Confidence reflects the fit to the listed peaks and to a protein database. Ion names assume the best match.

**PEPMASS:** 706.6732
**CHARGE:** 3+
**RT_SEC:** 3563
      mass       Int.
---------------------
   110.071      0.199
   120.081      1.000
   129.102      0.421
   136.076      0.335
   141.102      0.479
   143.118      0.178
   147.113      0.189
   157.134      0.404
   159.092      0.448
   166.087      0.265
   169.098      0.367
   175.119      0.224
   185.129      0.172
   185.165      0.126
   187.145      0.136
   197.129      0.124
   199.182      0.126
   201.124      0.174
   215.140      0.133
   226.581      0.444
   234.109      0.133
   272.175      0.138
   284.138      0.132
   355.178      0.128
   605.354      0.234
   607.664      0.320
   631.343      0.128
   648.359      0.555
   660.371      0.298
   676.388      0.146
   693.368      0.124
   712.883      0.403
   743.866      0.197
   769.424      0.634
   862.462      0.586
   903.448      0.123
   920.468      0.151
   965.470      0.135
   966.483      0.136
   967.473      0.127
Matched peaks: none
Matches: no peptide assigned

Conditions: Species sampled: Arabidopsis thaliana. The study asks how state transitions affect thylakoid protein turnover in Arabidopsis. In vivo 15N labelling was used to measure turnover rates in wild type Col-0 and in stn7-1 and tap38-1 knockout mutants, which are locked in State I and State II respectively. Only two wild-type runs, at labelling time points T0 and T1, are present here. Recorded for this sample: strain: Col-0; genotype: wild type; treatment: 15N metabolic labelling. Proteins were subjected to digestion with trypsin. These are HCD spectra acquired on Orbitrap Exploris 240.